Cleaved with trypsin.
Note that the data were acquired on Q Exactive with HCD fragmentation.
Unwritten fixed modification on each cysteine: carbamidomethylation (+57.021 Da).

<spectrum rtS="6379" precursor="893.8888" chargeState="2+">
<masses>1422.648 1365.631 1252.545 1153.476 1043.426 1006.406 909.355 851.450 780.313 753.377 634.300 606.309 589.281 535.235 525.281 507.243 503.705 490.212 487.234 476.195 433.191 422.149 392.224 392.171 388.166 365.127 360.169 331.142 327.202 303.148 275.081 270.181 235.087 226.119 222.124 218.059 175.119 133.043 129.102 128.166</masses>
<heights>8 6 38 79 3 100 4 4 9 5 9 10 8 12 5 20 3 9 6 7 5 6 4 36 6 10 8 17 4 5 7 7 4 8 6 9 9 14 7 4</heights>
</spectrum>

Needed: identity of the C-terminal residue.
R, arginine.

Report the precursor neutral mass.
By the relation M = (m/z − 1.00728) × 2, M is 1785.763 Da.

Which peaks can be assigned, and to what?
175.119 y(1); 392.171 y(3); 780.313 y(6); 909.355 y(7); 1006.406 y(8); 503.705 y(8)++; 1153.476 y(9); 1252.545 y(10); 1365.631 y(11); 1422.648 y(12); 365.127 b(3); 422.149 b(4); 535.235 b(5); 634.300 b(6); 606.309 a(6); 218.059 internal GC; 270.181 internal GLV; 275.081 internal GCG; 331.142 internal CGL; 388.166 internal GCGL; 133.043 imm(C(cam))

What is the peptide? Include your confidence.
FGCGLVFPECLDGCR
Estimated confidence: secure, 99%
Other possibilities: nothing close